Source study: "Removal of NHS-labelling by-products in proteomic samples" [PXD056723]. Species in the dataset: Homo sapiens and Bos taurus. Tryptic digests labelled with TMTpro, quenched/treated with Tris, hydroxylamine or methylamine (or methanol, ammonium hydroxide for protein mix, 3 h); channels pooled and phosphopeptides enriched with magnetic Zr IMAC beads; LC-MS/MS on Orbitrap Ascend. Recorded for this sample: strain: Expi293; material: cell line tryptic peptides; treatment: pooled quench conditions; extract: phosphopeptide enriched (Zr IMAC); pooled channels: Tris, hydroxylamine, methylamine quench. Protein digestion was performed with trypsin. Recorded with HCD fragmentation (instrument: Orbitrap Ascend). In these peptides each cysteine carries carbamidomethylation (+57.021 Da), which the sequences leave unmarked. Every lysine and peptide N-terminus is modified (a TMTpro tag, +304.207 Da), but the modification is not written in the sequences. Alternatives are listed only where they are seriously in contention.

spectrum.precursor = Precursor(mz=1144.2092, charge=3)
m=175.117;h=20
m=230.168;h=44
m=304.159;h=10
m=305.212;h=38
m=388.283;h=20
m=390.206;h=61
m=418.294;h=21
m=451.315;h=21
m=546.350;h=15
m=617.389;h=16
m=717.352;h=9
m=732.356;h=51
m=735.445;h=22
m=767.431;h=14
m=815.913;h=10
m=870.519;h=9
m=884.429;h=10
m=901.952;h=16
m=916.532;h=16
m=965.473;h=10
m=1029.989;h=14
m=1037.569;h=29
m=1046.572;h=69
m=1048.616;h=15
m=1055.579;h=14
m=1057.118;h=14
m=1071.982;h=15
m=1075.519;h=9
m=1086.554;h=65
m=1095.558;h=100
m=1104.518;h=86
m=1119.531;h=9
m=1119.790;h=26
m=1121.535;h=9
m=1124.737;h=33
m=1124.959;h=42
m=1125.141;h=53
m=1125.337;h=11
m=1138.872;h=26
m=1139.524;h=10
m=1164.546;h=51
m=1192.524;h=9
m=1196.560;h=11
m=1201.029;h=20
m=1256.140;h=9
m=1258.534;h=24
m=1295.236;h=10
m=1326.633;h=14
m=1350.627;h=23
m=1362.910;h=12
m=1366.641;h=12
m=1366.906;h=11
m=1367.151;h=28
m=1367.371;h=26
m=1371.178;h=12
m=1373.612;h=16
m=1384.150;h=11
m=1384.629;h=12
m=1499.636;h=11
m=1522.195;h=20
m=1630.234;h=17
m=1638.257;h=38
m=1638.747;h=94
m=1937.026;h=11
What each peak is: y1+ (175.117), y4+ (390.206), y8+ (732.356), y12+ (1104.518), b1+ (418.294), b2+ (546.350), b3+ (617.389), b6+ (916.532), b13++ (815.913), b16++ (965.473), b17++ (1029.989), tag ion (305.212)
Peptide call: LQAALDDEEAGGRPAMEPGNGSLDLGGDSAGR
Confidence in the match: 90%
Runners-up: none found
Calculated mass: 3429.6391 Da
Precursor error: -9.7 ppm
Matched intensity: 23%
Cleavages seen: 11 of 31
Precursor neutral mass: 3429.606 Da